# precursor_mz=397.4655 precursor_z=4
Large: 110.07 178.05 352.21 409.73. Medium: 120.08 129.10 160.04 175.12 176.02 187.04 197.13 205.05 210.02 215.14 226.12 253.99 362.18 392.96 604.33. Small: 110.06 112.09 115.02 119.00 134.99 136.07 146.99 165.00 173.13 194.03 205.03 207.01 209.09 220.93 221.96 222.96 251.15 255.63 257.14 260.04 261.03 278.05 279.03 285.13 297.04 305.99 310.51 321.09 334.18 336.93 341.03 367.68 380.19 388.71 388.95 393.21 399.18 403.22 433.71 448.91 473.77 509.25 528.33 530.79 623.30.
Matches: {"ELHFNKDGTTIRR": "very strong"}
Mass error: +0.3 ppm; Cleavages seen: 7 of 12; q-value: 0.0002; Organism: Arabidopsis thaliana; Residues whose order the peaks leave open: E1-L2, G8-R12
What each peak is:
175.12 → y1
352.21 → y6^2+
409.73 → y7^2+
473.77 → y8^2+
530.79 → y9^2+
604.33 → y10^2+
403.22 → y10^3+
448.91 → y11^3+
336.93 → y11^4+
380.19 → b3
257.14 → b6^3+
528.33 → y4-NH3
362.18 → b3-H2O
509.25 → b4-H2O
623.30 → b5-H2O
433.71 → b7-H2O^2+
215.14 → a2
392.96 → precursor-H2O^4+
393.21 → precursor-NH3^4+
251.15 → int LH
285.13 → int HF
399.18 → int HFN
110.07 → imm H
112.09 → imm R-NH3
120.08 → imm F

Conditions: Derived from Arabidopsis thaliana. The protease here was trypsin. MS/MS acquired on Q Exactive.